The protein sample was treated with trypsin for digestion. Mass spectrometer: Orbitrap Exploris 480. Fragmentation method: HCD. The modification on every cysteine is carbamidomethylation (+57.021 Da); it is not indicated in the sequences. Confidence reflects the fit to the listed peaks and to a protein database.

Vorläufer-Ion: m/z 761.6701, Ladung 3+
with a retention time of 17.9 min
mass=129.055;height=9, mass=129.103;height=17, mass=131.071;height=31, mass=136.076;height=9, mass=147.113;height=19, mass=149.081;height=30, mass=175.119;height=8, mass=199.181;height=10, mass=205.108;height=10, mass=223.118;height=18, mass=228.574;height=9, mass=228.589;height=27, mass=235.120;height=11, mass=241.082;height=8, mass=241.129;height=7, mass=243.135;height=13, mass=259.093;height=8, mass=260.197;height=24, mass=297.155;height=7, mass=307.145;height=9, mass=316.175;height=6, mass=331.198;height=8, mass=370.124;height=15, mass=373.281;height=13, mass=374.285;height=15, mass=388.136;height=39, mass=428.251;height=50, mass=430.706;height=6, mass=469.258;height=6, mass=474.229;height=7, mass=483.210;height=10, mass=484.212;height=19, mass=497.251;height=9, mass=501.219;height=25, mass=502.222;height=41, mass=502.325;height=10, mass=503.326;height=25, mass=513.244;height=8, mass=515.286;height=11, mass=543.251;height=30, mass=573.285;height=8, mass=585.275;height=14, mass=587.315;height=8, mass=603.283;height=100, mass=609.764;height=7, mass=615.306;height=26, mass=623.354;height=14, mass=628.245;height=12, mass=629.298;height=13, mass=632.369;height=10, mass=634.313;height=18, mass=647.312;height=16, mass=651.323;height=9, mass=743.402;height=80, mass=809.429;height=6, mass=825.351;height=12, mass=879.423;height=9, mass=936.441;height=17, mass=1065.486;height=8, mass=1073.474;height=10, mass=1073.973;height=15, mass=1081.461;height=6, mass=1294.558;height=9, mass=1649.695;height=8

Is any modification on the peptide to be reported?
The answer is no.

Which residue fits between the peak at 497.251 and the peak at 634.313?
The match is histidine (H): gap 137.062, residue mass 137.059.

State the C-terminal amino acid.
Lysine [K].

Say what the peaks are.
- 147.113: y1 +K
- 331.198: y3 +PS
- 428.251: y4 +P
- 515.286: y5 +S
- 879.423: y9
- 936.441: y10 +G
- 1065.486: y11 +E
- 1294.558: y14 +GGD
- 1649.695: y17 +PEE
- 825.351: y17++
- 1073.474: y21++
- 235.120: b2 +HP
- 497.251: b4 +VY
- 634.313: b5 +H
- 430.706: b7++ +PE
- 609.764: b11++
- 129.103: y1-H2O
- 316.175: b3-H2O
- 469.258: a4
- 136.076: imm. Y
- 1073.973: y21++ isotope

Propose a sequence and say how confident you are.
HPVYHPEEGGDEGGSGYSPPSK
Confidence: 0.99
Alternative assignments: none